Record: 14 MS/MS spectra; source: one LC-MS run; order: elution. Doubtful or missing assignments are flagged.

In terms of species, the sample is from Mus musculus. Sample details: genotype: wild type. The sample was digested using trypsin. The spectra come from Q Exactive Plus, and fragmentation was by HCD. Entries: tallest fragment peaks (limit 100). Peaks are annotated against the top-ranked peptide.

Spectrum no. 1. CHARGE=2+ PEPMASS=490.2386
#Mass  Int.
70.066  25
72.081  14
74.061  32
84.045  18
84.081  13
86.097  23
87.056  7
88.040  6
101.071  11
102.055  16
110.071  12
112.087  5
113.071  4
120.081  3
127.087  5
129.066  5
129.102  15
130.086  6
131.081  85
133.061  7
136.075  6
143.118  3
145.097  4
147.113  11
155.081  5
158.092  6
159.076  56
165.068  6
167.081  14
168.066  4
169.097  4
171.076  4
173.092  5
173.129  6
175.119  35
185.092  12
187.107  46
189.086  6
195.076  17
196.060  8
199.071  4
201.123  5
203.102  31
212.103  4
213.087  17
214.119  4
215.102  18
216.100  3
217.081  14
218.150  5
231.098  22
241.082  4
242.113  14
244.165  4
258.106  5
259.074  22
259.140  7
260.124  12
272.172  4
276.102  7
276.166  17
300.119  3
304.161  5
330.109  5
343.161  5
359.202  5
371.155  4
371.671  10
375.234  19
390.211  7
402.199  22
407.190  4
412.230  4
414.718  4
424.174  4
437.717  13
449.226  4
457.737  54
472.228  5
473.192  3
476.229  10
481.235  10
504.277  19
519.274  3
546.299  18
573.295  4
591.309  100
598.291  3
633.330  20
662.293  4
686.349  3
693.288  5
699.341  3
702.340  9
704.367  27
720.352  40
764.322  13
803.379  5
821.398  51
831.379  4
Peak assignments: 175.119 -> y1; 276.166 -> y2; 375.234 -> y3; 504.277 -> y4; 591.309 -> y5; 720.352 -> y6; 821.398 -> y7; 159.076 -> b2; 260.124 -> b3; 158.092 -> y1-NH3; 259.140 -> y2-NH3; 573.295 -> y5-H2O; 702.340 -> y6-H2O; 402.199 -> y7-H2O²⁺; 437.717 -> y8-H2O²⁺; 242.113 -> b3-H2O; 371.155 -> b4-H2O; 131.081 -> a2; 481.235 -> precursor-H2O²⁺; 145.097 -> internal AT-CO; 155.081 -> internal AT-H2O; 173.092 -> internal AT; 173.129 -> internal VT-CO; 189.086 -> internal ES-CO; 199.071 -> internal ES-H2O; 201.123 -> internal VT; 203.102 -> internal TE-CO; 213.087 -> internal TE-H2O; 217.081 -> internal ES; 231.098 -> internal TE; 72.081 -> Imm-V; 74.061 -> Imm-T; 84.045 -> Imm-E-H2O; 102.055 -> Imm-E; 112.087 -> Imm-R-NH3
Interpretation: SATESEVTR [near certain, 99%]

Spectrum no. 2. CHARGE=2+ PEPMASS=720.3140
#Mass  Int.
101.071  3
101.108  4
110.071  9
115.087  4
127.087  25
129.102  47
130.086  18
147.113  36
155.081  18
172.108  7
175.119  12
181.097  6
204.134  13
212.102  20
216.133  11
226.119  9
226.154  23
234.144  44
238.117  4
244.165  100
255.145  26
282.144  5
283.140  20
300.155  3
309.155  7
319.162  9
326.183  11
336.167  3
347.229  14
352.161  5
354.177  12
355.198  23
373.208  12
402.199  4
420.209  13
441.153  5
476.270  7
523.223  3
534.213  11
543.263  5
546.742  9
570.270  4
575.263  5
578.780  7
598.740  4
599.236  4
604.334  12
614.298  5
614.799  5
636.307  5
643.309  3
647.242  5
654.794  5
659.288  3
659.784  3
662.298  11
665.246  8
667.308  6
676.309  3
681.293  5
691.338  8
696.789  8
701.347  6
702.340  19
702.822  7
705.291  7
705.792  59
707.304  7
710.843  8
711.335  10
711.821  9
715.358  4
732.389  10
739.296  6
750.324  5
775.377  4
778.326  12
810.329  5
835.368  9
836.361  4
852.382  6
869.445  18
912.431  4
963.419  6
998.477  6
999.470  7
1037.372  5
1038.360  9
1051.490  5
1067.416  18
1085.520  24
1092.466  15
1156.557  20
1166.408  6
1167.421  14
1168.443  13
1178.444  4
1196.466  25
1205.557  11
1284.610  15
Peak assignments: 147.113 -> y1; 244.165 -> y2; 373.208 -> y3; 575.263 -> y5; 662.298 -> y6; 775.377 -> y7; 912.431 -> y8; 999.470 -> y9; 654.794 -> y11²⁺; 441.153 -> b3; 665.246 -> b5; 778.326 -> b6; 1067.416 -> b9; 534.213 -> b9²⁺; 1196.466 -> b10; 598.740 -> b10²⁺; 129.102 -> y1-H2O; 130.086 -> y1-NH3; 226.154 -> y2-H2O; 355.198 -> y3-H2O; 647.242 -> b5-H2O; 1178.444 -> b10-H2O; 101.108 -> Imm-K; 110.071 -> Imm-H; 599.236 -> b10²⁺ 13C
Interpretation: MH[+57.0215]DSHLSSDEPK [toss-up, 55%] / [+57.0215]-MHDSHLSSDEPK [long shot, 20%]
The fragments leave the site open.

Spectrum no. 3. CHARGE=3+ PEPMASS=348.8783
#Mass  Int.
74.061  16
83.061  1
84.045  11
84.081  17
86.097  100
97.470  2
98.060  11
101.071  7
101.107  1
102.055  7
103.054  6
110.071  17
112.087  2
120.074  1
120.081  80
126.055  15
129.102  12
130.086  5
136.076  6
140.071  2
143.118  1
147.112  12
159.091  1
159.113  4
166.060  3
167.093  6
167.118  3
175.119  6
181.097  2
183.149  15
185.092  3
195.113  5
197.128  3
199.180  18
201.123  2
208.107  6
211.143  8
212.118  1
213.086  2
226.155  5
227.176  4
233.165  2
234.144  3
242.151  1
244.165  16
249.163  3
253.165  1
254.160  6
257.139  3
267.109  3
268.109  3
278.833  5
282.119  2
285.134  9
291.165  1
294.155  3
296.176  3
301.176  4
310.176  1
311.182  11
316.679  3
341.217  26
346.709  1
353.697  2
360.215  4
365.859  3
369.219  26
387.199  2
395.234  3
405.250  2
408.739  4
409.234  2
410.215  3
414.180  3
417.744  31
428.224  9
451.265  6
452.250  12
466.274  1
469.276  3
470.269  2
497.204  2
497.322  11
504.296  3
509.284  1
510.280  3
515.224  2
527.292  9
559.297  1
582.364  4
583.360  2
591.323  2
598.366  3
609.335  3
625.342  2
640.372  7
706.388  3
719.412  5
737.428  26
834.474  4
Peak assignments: 147.112 -> y1; 74.061 -> y1²⁺; 234.144 -> y2; 428.224 -> y3; 527.292 -> y4; 640.372 -> y5; 737.428 -> y6; 369.219 -> y6²⁺; 834.474 -> y7; 417.744 -> y7²⁺; 278.833 -> y7³⁺; 466.274 -> y8²⁺; 311.182 -> y8³⁺; 211.143 -> b2; 405.250 -> b4; 129.102 -> y1-H2O; 130.086 -> y1-NH3; 410.215 -> y3-H2O; 509.284 -> y4-H2O; 719.412 -> y6-H2O; 360.215 -> y6-H2O²⁺; 408.739 -> y7-H2O²⁺; 409.234 -> y7-NH3²⁺; 183.149 -> a2; 167.118 -> internal PP-CO; 195.113 -> internal PP; 282.119 -> internal H[+57.0215]S; 294.155 -> internal VH[+57.0215]; 591.323 -> internal PLVH[+57.0215]S; 84.081 -> Imm-K-NH3; 86.097 -> Imm-L/I; 101.107 -> Imm-K; 110.071 -> Imm-H
Interpretation: IPPPLVH[+57.0215]SK [likely, 75%]

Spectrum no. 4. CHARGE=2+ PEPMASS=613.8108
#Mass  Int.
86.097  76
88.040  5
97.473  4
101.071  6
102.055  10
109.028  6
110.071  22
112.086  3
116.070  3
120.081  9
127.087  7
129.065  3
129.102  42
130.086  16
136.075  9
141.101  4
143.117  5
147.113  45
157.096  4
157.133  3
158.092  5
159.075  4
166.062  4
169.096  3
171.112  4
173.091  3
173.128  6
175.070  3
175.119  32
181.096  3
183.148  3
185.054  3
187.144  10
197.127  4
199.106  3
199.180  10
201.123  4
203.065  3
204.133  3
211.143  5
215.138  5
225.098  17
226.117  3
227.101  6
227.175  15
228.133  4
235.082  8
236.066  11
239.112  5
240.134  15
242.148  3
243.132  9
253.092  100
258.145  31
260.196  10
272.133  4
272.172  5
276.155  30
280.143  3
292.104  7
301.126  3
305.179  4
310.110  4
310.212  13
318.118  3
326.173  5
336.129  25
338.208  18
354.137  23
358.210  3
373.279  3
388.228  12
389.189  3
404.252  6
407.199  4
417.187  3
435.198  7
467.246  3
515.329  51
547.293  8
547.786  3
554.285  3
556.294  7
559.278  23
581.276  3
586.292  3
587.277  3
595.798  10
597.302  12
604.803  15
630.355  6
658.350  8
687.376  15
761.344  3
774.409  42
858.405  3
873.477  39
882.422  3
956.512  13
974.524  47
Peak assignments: 175.119 -> y1; 515.329 -> y5; 630.355 -> y6; 687.376 -> y7; 774.409 -> y8; 873.477 -> y9; 974.524 -> y10; 556.294 -> y11²⁺; 253.092 -> b2; 354.137 -> b3; 158.092 -> y1-NH3; 956.512 -> y10-H2O; 547.293 -> y11-H2O²⁺; 547.786 -> y11-NH3²⁺; 235.082 -> b2-H2O; 336.129 -> b3-H2O; 435.198 -> b4-H2O; 88.040 -> a1; 225.098 -> a2; 604.803 -> precursor-H2O²⁺; 143.117 -> internal GL-CO; 171.112 -> internal GL; 173.128 -> internal TV-CO; 201.123 -> internal TV; 228.133 -> internal GLG; 239.112 -> internal HT; 86.097 -> Imm-L/I; 110.071 -> Imm-H; 112.086 -> Imm-R-NH3
Interpretation: DHTVSGN[+0.9840]GLGIR [near certain, 99%]

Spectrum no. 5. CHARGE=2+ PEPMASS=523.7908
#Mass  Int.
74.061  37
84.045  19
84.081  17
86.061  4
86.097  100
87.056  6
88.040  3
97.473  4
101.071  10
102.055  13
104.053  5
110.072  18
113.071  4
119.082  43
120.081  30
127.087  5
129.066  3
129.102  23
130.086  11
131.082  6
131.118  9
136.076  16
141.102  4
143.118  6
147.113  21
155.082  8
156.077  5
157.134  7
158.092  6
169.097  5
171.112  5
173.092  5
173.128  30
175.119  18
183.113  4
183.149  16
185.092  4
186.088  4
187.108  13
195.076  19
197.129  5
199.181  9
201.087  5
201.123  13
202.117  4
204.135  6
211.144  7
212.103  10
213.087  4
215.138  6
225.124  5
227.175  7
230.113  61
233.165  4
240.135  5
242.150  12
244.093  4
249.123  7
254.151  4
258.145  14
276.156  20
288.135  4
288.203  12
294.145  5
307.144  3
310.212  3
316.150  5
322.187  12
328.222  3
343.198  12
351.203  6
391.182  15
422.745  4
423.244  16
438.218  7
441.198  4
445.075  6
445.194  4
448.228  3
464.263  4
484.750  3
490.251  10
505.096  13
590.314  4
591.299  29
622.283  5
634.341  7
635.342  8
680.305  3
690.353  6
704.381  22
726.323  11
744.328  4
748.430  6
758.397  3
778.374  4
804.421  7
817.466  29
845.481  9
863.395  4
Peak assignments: 147.113 -> y1; 276.156 -> y2; 391.182 -> y3; 490.251 -> y4; 591.299 -> y5; 704.381 -> y6; 817.466 -> y7; 230.113 -> b2; 343.198 -> b3; 129.102 -> y1-H2O; 130.086 -> y1-NH3; 258.145 -> y2-H2O; 464.263 -> y8-H2O²⁺; 212.103 -> b2-H2O; 213.087 -> b2-NH3; 74.061 -> a1; 202.117 -> a2; 310.212 -> internal LIT-H2O; 316.150 -> internal TVD; 328.222 -> internal LIT; 445.194 -> internal TVDE; 84.045 -> Imm-E-H2O; 84.081 -> Imm-K-NH3; 86.097 -> Imm-L/I; 88.040 -> Imm-D; 101.071 -> Imm-Q; 102.055 -> Imm-E
Interpretation: TQLITVDEK [near certain, 99%]

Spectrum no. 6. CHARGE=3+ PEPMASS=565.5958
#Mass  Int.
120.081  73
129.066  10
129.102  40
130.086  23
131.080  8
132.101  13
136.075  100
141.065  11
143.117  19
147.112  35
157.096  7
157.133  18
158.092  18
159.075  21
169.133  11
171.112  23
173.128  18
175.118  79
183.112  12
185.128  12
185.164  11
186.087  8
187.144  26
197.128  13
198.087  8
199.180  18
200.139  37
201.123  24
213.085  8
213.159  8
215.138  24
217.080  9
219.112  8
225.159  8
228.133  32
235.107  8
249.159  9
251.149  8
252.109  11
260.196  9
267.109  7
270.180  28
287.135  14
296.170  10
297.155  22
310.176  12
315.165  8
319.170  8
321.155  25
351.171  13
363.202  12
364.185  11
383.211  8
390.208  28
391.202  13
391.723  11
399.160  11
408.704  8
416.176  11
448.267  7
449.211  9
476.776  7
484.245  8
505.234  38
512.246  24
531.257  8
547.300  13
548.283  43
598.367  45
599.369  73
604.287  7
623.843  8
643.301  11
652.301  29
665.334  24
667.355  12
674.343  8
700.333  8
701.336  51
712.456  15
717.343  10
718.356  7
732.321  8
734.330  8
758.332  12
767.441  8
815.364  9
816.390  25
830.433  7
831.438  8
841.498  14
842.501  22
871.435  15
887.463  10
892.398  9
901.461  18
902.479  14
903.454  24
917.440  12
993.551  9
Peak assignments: 175.118 -> y1; 319.170 -> y3; 390.208 -> y4; 505.234 -> y5; 652.301 -> y6; 815.364 -> y7; 717.343 -> y13²⁺; 399.160 -> b4; 512.246 -> b5; 732.321 -> b14²⁺; 158.092 -> y1-NH3; 484.245 -> a5; 120.081 -> Imm-F; 136.075 -> Imm-Y
Interpretation: SSSHLPPSSYFN[+0.9840]ASGR [near certain, 99%]

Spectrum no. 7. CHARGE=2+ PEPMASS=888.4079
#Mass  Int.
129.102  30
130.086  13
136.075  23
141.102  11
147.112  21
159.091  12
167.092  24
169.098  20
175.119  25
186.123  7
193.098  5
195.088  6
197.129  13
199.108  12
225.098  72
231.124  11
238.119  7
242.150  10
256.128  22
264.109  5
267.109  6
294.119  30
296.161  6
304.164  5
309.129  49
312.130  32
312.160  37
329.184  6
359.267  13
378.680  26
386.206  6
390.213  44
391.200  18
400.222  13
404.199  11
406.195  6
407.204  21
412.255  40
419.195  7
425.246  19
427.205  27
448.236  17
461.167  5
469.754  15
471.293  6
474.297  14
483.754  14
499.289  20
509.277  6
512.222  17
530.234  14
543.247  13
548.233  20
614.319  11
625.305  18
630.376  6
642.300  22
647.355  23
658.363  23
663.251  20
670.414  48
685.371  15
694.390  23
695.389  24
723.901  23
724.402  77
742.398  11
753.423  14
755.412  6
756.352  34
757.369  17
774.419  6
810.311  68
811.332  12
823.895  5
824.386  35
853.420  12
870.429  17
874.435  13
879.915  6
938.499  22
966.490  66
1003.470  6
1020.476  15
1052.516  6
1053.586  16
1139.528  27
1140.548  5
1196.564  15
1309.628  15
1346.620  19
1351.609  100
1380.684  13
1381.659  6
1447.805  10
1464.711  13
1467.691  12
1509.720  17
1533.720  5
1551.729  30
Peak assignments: 175.119 -> y1; 304.164 -> y2; 391.200 -> y3; 824.386 -> y7; 1052.516 -> y9; 1139.528 -> y10; 1351.609 -> y12; 1464.711 -> y13; 1551.729 -> y14; 225.098 -> b2; 312.130 -> b3; 1533.720 -> y14-H2O; 294.119 -> b3-H2O; 407.204 -> b4-H2O; 879.915 -> precursor-NH3²⁺; 136.075 -> Imm-Y
Interpretation: SHSLPN[+0.9840]SLDYAQASER [near certain, 98%]

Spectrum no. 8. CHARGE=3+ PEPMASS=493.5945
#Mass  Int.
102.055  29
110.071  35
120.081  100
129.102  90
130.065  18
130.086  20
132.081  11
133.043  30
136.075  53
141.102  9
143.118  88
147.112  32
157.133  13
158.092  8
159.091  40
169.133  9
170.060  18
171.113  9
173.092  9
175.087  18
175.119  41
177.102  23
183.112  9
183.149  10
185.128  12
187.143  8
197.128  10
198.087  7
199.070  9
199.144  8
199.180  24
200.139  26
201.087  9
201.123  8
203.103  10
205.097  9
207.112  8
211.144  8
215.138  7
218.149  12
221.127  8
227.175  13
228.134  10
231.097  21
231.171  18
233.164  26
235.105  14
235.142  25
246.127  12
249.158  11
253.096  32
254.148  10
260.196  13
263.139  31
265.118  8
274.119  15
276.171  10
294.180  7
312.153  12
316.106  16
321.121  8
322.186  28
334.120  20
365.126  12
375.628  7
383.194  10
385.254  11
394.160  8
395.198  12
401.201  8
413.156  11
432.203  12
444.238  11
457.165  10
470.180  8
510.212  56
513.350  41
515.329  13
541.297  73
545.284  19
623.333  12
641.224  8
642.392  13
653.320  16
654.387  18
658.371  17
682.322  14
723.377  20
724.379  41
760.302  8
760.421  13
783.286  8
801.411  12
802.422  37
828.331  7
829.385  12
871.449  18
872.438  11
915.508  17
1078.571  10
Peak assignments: 147.112 -> y1; 513.350 -> y4; 642.392 -> y5; 802.422 -> y6; 915.508 -> y7; 1078.571 -> y8; 171.113 -> b1; 401.201 -> b3; 129.102 -> y1-H2O; 130.086 -> y1-NH3; 200.139 -> y3-NH3²⁺; 254.148 -> b2-H2O; 383.194 -> b3-H2O; 143.118 -> a1; 102.055 -> Imm-E; 133.043 -> Imm-C(cam); 136.075 -> Imm-Y
Interpretation: [+57.0215]-ITEYLC[+57.0215]EPLRK [toss-up, 60%] / ITE[+57.0215]YLC[+57.0215]EPLRK [long shot, 10%]
The fragments leave the site open.

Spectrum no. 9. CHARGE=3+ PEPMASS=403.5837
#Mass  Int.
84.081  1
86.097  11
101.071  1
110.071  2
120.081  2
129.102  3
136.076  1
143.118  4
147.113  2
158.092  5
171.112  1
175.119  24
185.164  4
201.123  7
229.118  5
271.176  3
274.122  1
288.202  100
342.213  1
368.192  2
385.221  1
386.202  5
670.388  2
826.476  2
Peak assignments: 147.113 -> y1; 670.388 -> y6; 826.476 -> y8; 129.102 -> y1-H2O; 185.164 -> a2; 84.081 -> Imm-K-NH3; 86.097 -> Imm-L/I; 110.071 -> Imm-H
Interpretation: LVGLGVSHSVLK [likely, 75%]

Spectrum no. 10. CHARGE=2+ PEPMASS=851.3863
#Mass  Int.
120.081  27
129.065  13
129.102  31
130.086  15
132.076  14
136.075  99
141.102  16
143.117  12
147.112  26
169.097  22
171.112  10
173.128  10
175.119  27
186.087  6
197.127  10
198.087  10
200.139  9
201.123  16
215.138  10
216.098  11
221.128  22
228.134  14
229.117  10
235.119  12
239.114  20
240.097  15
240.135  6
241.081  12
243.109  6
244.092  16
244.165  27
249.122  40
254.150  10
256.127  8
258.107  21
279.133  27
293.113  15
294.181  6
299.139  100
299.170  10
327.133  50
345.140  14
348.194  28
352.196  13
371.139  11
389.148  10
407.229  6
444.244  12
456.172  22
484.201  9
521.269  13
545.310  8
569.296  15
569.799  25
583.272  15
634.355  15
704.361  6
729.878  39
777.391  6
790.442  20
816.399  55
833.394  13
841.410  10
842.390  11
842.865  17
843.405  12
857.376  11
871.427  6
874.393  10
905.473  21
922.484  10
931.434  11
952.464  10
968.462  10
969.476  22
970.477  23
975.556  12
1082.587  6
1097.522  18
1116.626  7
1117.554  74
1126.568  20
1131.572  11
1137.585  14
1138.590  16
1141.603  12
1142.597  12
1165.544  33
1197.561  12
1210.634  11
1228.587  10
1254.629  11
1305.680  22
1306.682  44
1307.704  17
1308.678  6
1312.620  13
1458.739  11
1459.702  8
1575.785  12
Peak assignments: 175.119 -> y1; 816.399 -> y7; 931.434 -> y8; 1165.544 -> y10; 583.272 -> y10²⁺; 1312.620 -> y11; 258.107 -> b2; 389.148 -> b3; 240.097 -> b2-H2O; 241.081 -> b2-NH3; 371.139 -> b3-H2O; 120.081 -> Imm-F
Interpretation: QEMFPHDPAEALC[+57.0215]R selected as M+1 [likely, 75%]

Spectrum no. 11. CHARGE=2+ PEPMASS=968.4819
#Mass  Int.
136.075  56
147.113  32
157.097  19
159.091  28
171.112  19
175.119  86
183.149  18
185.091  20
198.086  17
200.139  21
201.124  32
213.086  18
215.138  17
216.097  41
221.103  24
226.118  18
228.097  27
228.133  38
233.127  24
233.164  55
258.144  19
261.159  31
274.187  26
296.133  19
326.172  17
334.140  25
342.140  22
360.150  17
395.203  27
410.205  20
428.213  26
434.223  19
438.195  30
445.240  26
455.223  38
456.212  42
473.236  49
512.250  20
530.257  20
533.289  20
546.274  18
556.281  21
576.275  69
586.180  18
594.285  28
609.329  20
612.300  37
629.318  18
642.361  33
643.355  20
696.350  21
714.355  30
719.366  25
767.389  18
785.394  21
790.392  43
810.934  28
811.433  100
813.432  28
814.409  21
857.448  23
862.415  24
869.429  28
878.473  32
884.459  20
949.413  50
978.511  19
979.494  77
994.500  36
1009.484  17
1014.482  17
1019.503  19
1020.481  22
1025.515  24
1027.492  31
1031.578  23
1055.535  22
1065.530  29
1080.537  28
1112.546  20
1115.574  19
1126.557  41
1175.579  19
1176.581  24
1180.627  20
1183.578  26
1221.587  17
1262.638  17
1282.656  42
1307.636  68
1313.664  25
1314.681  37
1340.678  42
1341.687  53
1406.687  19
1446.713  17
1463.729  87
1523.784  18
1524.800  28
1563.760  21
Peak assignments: 576.275 -> y5; 994.500 -> y9; 1065.530 -> y10; 1307.636 -> y12; 1406.687 -> y13; 1463.729 -> y14; 360.150 -> b4; 473.236 -> b5; 530.257 -> b6; 629.318 -> b7; 1175.579 -> y11-H2O; 1176.581 -> y11-NH3; 1446.713 -> y14-NH3; 228.097 -> b3-H2O; 342.140 -> b4-H2O; 455.223 -> b5-H2O; 456.212 -> b5-NH3; 512.250 -> b6-H2O; 612.300 -> b7-NH3; 869.429 -> b18-NH3²⁺; 445.240 -> a5; 258.144 -> internal SAV; 296.133 -> internal HSA; 395.203 -> internal HSAV; 136.075 -> Imm-Y
Interpretation: GSTNLGVNQAGFTLHSAVY [very likely, 90%]

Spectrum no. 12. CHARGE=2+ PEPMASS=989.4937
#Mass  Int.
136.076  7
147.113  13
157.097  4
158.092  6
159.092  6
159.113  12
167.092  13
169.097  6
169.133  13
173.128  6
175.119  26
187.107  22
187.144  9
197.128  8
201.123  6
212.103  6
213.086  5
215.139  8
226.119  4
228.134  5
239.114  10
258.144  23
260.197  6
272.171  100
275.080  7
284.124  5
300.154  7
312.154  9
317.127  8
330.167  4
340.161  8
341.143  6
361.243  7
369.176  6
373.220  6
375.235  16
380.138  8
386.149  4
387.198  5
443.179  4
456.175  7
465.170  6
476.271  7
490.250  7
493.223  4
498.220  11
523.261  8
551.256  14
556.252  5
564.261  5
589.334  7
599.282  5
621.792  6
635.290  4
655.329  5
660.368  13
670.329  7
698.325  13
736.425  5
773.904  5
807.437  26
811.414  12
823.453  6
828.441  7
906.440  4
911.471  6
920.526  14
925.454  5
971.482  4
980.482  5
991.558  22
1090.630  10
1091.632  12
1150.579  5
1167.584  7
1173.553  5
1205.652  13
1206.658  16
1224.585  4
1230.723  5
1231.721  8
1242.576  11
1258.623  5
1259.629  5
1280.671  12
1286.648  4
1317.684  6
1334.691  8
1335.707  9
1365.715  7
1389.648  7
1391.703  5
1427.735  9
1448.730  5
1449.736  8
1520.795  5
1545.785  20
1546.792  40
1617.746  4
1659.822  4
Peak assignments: 147.113 -> y1; 260.197 -> y2; 361.243 -> y3; 476.271 -> y4; 736.425 -> y6; 1167.584 -> y10; 1280.671 -> y11; 1427.735 -> y12; 228.134 -> b2; 551.256 -> b4; 698.325 -> b5; 811.414 -> b6; 925.454 -> b7; 1242.576 -> b10; 621.792 -> b10²⁺; 1389.648 -> b11; 1617.746 -> b13; 523.261 -> a4; 670.329 -> a5; 980.482 -> precursor-H2O²⁺
Interpretation: LNEH[+57.0215]FLNTTDFLDTIK [likely, 65%] / LNE[+57.0215]HFLNTTDFLDTIK [long shot, 5%]
The fragments leave the site open.

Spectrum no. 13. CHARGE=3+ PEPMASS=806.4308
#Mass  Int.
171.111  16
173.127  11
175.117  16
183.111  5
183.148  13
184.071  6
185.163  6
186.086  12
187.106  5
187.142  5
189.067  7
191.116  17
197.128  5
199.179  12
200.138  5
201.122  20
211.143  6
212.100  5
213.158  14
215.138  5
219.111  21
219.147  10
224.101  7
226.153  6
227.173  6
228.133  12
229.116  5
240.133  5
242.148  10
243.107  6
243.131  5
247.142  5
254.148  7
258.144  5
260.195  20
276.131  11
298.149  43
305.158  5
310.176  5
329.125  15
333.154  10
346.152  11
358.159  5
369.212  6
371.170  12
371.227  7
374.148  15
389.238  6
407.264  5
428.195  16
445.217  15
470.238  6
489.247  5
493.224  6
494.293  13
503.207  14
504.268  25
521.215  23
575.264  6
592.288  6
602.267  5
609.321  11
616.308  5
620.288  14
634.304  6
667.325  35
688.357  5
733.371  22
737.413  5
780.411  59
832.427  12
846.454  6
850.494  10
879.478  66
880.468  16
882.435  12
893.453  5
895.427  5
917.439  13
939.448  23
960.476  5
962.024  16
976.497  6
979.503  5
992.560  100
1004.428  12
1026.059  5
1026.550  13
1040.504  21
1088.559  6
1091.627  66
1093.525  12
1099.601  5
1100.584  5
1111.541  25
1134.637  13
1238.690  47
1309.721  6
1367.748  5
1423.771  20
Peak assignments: 310.176 -> y2; 737.413 -> y6; 369.212 -> y6²⁺; 850.494 -> y7; 962.024 -> y16²⁺; 1026.059 -> y17²⁺; 1099.601 -> y18²⁺; 219.111 -> b2; 191.116 -> a2
Interpretation: FAFQAEVNRMMKLIINSLYK selected as M+1 [long shot, 25%] / FAFQ[+0.9840]AEVNRMMKLIINSLYK [long shot, 20%]
The extra dalton could be deamidation or an isotope peak.

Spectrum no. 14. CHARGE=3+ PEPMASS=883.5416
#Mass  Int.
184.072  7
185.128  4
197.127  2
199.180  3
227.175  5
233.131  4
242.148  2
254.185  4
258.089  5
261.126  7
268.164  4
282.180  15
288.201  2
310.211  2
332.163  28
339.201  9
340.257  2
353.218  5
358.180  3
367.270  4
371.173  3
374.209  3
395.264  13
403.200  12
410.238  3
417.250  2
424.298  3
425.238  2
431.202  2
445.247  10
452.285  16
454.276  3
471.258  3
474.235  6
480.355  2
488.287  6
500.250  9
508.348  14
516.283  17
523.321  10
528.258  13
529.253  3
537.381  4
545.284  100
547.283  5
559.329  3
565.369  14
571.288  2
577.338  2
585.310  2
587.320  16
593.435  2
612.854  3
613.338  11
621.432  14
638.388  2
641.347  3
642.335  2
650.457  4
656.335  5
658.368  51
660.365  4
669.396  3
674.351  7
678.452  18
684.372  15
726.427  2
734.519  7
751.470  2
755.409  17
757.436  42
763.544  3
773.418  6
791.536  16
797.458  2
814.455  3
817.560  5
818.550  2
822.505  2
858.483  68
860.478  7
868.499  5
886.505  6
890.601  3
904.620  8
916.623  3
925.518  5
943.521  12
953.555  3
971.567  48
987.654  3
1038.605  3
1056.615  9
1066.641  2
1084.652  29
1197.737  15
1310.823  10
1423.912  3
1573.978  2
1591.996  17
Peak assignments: 288.201 -> y2; 545.284 -> y4; 658.368 -> y5; 757.436 -> y6; 858.483 -> y7; 971.567 -> y8; 1084.652 -> y9; 1197.737 -> y10; 1310.823 -> y11; 1423.912 -> y12; 1591.996 -> y14; 185.128 -> b2; 332.163 -> b3; 445.247 -> b4; 516.283 -> b5; 587.320 -> b6; 674.351 -> b7; 773.418 -> b8; 886.505 -> b9; 943.521 -> b10; 1056.615 -> b11; 431.202 -> y3-NH3; 528.258 -> y4-NH3; 641.347 -> y5-NH3; 953.555 -> y8-H2O; 1066.641 -> y9-H2O; 1573.978 -> y14-H2O; 268.164 -> b3-CH4SO; 452.285 -> b5-CH4SO; 523.321 -> b6-CH4SO; 656.335 -> b7-H2O; 755.409 -> b8-H2O; 822.505 -> b9-CH4SO; 868.499 -> b9-H2O; 925.518 -> b10-H2O; 1038.605 -> b11-H2O; 417.250 -> a4; 488.287 -> a5; 559.329 -> a6; 199.180 -> internal IL-CO; 227.175 -> internal IL; 233.131 -> internal LM[+15.9949]-CO; 258.089 -> internal PC[+57.0215]; 261.126 -> internal LM[+15.9949]; 282.180 -> internal LPA; 310.211 -> internal VLP; 339.201 -> internal GLPA; 340.257 -> internal ILL; 371.173 -> internal LPC[+57.0215]; 374.209 -> internal LM[+15.9949]I; 395.264 -> internal LPAI; 403.200 -> internal M[+15.9949]IAA; 508.348 -> internal PAILL; 621.432 -> internal PAILLL
Interpretation: ALM[+15.9949]IAASVLGLPAILLLLTVLPC[+57.0215]IR selected as M+1 [near certain, 99%]